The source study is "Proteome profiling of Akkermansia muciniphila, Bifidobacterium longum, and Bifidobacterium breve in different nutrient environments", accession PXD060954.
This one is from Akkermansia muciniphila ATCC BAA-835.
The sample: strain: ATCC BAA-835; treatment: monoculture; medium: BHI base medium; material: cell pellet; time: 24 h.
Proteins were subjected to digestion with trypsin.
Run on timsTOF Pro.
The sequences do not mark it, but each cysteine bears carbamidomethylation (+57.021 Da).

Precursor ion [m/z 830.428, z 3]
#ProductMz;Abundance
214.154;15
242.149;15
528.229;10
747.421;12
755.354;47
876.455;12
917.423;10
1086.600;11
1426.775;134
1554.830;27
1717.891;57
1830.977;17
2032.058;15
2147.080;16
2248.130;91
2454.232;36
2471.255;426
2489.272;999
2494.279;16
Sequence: QLTDSNIYQPDKPLEITVATDK
ID confidence: strong
Modified residues: none
Molecular formula: C109H177N27O39
Calculated mass: 2488.2697 Da
Taxon: Akkermansia muciniphila
Identified fragments: 2489.272 precursor, 1426.775 y13, 2248.130 y20, 1717.891 y15, 755.354 b7-NH3, 1554.830 y14, 1830.977 y16, 2147.080 y19, 2032.058 y18, 242.149 b2, 214.154 a2, 747.421 y7, 1086.600 y10, 528.229 b5-NH3